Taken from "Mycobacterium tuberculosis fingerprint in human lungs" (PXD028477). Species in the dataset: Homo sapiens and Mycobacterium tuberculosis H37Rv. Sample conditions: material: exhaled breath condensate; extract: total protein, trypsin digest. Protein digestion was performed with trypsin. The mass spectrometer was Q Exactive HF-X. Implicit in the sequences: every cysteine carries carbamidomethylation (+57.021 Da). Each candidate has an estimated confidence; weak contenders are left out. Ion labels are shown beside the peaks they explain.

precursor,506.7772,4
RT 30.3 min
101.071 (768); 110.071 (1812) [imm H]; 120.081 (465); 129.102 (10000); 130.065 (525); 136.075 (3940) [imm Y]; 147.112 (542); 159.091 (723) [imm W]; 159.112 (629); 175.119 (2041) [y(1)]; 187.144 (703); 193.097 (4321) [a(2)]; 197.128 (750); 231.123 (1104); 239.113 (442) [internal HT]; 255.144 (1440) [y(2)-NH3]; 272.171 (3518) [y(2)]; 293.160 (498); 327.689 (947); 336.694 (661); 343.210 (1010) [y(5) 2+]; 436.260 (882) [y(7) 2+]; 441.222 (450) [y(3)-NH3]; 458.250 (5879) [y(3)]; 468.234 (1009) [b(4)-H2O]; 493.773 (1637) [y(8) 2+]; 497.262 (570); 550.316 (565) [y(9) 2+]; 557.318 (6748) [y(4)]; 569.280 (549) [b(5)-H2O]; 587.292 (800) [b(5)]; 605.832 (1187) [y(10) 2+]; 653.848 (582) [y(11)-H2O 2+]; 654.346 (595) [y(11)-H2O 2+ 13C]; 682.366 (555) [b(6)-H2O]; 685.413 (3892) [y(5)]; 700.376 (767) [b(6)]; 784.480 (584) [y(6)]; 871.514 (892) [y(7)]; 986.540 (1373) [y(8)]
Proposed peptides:
#1 GYKHTLNQ[-17.0265]IDSVKVWPR (very low)
#2 GYKHTLN[-17.0265]QIDSVKVWPR (very low)
Positional isomers that this scan does not fully resolve.
Neutral mass: 2023.080 Da